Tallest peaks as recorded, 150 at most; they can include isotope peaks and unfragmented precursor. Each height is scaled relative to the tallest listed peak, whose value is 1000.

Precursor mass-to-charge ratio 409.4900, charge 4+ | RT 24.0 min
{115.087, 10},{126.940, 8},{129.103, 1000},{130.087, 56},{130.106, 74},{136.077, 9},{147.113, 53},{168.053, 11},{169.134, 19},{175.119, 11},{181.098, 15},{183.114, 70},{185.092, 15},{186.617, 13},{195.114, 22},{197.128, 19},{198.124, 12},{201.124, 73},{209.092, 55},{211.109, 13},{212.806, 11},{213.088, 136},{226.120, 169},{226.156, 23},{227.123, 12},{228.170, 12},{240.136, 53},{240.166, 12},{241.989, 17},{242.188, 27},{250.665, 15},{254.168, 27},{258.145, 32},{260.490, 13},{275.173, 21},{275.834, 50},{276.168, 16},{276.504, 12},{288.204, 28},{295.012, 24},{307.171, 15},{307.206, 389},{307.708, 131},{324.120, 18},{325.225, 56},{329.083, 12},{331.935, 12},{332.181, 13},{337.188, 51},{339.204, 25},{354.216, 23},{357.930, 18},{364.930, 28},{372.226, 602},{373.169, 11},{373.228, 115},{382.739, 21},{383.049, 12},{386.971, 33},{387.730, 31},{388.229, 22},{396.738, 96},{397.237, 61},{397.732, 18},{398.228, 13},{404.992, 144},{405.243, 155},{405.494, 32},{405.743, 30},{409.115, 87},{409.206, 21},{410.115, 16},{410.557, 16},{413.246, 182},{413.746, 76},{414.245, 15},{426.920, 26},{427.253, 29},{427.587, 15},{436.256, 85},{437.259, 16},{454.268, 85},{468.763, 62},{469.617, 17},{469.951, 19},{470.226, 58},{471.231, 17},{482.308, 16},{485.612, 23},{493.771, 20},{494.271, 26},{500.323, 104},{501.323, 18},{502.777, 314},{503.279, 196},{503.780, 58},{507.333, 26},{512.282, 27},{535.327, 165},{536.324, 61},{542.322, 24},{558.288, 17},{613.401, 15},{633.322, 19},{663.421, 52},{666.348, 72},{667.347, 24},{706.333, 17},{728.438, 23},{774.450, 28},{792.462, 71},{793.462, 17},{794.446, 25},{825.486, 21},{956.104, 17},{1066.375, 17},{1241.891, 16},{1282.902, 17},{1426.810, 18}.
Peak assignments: y1-H2O 129.10; y1-NH3 130.09; y1-H2O iso1 130.11; y1 147.11; int PV-CO 169.13; int PD-CO 185.09; y3(2+) 186.62; int PV 197.13; int PQ-CO 198.12; a2 201.12; b2-H2O 211.11; int PD 213.09; int PQ 226.12; int KP 226.16; int PQ iso1 227.12; int VK 228.17; int IK 242.19; y4(2+) 250.67; y2-NH3 258.15; y2 275.17; y7(3+) 275.83; y7(3+) iso1 276.17; y7(3+) iso2 276.50; y5(2+) 307.21; y5(2+) iso1 307.71; int VKP 325.23; b3-H2O 339.20; y3-H2O 354.22; y3 372.23; y3 iso1 373.23; b7-H2O(2+) 396.74; b7-H2O(2+) iso1 397.24; precursor-H2O(4+) 404.99; precursor-H2O(4+) iso1 405.24; precursor-H2O(4+) iso2 405.49; precursor-H2O(4+) iso3 405.74; y7(2+) 413.25; y7(2+) iso1 413.75; y7(2+) iso2 414.25; y11(3+) 426.92; y11(3+) iso1 427.25; y11(3+) iso2 427.59; b4-H2O 436.26; b4-H2O iso1 437.26; b4 454.27; y8-H2O(2+) 468.76; y12(3+) 469.62; y12(3+) iso1 469.95; int KEPD 470.23; int KEPD iso1 471.23; y4-H2O 482.31; y4 500.32; y4 iso1 501.32; b9-H2O(2+) 502.78; b9-H2O(2+) iso1 503.28; b9-H2O(2+) iso2 503.78; b5-H2O 535.33; y5 613.40; b6-H2O 663.42; int PVKEPD 666.35; int PVKEPD iso1 667.35; y6 728.44; b7-H2O 792.46; b7-H2O iso1 793.46; y7 825.49
Leading candidate: EVKPVKEPDIKPQK
Chance of being right: 90%
Other contenders: nothing close
Molecular formula: C74H127N19O22
Theoretical neutral mass: 1633.9403 Da
Cleavages seen: 10 of 13
Protein match: BRO1 domain-containing protein BROX (BROX, Q5VW32)
Measured neutral mass: 1633.931 Da

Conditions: Taxon: Homo sapiens. Fragmentation | HCD.